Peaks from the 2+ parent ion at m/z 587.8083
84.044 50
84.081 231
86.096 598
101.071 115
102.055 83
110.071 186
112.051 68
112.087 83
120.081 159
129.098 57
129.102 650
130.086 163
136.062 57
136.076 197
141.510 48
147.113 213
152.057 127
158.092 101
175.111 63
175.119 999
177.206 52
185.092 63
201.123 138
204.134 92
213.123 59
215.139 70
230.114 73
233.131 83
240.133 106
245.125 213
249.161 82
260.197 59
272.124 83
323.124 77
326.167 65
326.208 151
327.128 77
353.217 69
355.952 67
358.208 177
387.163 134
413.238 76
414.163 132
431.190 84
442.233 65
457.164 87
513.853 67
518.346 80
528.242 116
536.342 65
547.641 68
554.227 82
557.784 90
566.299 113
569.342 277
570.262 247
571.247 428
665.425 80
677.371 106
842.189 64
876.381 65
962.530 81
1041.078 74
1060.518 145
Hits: unknown

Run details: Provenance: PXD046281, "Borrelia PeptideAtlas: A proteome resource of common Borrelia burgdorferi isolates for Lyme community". The biological material was derived from Borreliella burgdorferi. Conditions of this sample: run type: fraction series; strain: B31-5A4; extract: total proteome, high pH reversed-phase fractionation; fraction: fraction 1.